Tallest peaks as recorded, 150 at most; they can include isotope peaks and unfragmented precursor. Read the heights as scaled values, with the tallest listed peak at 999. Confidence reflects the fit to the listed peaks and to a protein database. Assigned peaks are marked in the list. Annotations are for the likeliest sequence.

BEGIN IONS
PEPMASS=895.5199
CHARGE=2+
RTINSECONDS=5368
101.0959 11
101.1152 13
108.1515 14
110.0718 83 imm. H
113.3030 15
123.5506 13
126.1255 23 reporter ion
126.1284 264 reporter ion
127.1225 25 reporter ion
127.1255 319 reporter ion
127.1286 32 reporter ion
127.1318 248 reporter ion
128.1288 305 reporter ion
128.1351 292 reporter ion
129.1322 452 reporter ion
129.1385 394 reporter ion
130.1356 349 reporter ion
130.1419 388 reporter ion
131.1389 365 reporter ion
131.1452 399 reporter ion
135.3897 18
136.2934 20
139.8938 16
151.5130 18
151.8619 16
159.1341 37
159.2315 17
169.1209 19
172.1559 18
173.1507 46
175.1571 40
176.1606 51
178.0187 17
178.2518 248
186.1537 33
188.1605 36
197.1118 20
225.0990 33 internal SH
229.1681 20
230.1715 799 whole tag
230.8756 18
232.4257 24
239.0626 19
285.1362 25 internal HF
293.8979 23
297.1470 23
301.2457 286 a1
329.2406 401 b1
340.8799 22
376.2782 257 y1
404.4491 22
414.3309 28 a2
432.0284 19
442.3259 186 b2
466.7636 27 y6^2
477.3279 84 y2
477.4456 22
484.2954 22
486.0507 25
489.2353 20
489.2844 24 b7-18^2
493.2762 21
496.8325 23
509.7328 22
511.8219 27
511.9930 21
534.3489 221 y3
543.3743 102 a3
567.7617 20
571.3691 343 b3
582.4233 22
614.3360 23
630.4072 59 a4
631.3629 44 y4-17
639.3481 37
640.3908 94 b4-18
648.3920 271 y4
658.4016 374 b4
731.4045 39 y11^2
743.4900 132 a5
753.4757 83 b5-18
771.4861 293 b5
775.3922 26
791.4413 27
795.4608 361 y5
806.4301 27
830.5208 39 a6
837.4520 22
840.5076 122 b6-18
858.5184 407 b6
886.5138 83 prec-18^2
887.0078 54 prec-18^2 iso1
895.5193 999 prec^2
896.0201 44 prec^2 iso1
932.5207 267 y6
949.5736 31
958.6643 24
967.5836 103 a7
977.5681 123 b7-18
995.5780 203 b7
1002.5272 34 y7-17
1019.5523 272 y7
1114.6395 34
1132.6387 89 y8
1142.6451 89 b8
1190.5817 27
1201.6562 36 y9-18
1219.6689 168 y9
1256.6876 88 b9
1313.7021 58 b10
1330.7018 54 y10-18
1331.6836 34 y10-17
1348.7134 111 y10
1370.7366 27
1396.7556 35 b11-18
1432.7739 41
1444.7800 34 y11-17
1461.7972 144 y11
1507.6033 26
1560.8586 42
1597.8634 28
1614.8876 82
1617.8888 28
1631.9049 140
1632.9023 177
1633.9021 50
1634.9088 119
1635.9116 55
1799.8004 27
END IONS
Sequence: [TMT6plex]-VLESLSHFNGTK[TMT6plex]
Match confidence: 0.99
PTMs: a TMT 6/10/11-plex tag on the N-terminus and a TMT 6/10/11-plex tag on K12
Elemental formula: C75[13C]8H134N18[15N]2O23
Monoisotopic mass: 1789.0140 Da
Mass error: +6.3 ppm
Share of listed intensity explained: 84%
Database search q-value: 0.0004
Order not shown by the fragments: none

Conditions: This sample is of Desulfitobacterium hafniense DCB-2 origin. Sample conditions: strain: DCB-2; material: cells; extract: OFF-Gel peptide fraction; fraction: 09. Enzymatic digestion was performed using trypsin. Fragmentation by HCD; spectra measured on Orbitrap Fusion Lumos.